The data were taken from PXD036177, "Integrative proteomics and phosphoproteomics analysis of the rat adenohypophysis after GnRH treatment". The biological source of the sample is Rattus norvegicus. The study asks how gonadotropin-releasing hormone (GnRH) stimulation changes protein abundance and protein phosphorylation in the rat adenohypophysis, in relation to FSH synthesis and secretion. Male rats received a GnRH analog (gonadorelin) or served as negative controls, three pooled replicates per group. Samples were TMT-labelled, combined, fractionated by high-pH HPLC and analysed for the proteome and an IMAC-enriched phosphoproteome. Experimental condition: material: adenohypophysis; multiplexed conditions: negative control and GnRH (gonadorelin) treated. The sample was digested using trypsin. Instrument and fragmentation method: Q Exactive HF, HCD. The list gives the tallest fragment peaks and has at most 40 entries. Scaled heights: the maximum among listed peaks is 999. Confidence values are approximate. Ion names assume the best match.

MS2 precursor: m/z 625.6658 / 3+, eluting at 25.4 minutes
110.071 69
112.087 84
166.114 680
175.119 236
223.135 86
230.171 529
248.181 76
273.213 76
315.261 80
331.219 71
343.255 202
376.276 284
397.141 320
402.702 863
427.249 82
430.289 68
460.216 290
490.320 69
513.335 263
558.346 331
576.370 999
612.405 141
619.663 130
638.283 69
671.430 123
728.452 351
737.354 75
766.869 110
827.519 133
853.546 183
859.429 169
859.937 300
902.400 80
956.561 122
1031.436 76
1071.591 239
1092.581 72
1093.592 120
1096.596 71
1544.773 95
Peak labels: [(175.119, "y1"), (331.219, "y2"), (166.114, "y2^2"), (223.135, "y3^2"), (402.702, "y6^2"), (460.216, "y7^2"), (766.869, "y13^2"), (343.255, "b1"), (430.289, "b2"), (558.346, "b3"), (671.430, "b4"), (728.452, "b5"), (827.519, "b6"), (956.561, "b7"), (1071.591, "b8"), (1544.773, "b12"), (902.400, "y7-NH3"), (1031.436, "y8-NH3"), (315.261, "a1"), (619.663, "precursor-H2O^3"), (112.087, "Imm-R-NH3"), (230.171, "whole tag")]
Best match: [TMT6plex]-LSQIGVEN[Deamidated]TEENRR 85%; [TMT6plex]-LSQIGVENTEEN[Deamidated]RR 10%
Formula: C74[13C]4H132N23[15N]O29
Theoretical neutral mass: 1873.9697 Da
Matched intensity: 59%
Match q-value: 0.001
Protein match: Fructose-bisphosphate aldolase C (Aldoc, P09117)
Protein positions: 44-57
Taxon: Rattus norvegicus